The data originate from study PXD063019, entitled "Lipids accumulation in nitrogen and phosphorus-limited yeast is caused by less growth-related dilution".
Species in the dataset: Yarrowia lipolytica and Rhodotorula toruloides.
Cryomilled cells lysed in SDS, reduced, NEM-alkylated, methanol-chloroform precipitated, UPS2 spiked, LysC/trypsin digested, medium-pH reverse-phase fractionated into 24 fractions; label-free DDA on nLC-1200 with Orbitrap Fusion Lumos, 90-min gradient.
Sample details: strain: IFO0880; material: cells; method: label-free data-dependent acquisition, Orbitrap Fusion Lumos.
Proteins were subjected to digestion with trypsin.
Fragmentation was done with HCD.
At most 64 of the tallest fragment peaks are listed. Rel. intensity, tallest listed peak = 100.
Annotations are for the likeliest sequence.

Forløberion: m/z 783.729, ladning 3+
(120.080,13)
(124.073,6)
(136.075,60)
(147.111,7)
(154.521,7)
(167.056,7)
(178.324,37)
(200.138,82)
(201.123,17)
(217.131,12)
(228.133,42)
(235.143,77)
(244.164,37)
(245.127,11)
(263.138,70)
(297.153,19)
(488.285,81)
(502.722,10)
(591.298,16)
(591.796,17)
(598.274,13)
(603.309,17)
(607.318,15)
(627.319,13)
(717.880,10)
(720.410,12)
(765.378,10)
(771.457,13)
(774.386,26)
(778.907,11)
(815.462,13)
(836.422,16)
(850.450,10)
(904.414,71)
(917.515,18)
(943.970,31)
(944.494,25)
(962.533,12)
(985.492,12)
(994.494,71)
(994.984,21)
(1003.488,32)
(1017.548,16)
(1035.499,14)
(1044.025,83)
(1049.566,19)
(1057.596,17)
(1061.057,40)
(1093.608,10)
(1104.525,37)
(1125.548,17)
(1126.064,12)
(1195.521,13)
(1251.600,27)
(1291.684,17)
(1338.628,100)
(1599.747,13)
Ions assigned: 147.111 y1 | 244.164 y2 | 488.285 y4 | 603.309 y5 | 815.462 y7 | 944.494 y8 | 1057.596 y9 | 1291.684 y11 | 778.907 y13(2+) | 836.422 y14(2+) | 943.970 y16(2+) | 994.494 y17(2+) | 1044.025 y18(2+) | 1125.548 y19(2+) | 263.138 b2 | 985.492 y17-H2O(2+) | 1035.499 y18-NH3(2+) | 245.127 b2-H2O | 235.143 a2 | 201.123 internal VT | 120.080 imm F | 136.075 imm Y
Interpretation: VYVTSQN[Deamidated]HQYALELVDPFPK (0.90); VYVTSQNHQ[Deamidated]YALELVDPFPK (0.05); VYVTSQ[Deamidated]NHQYALELVDPFPK (0.05)
Elemental formula: C109H161N25O33; Monoisotopic mass: 2348.1689 Da; Share of listed intensity explained: 47%; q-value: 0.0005; Residues the ladder does not order: S5-Q6, H8-Q9, Y10-A11, L14-V15, P17-F18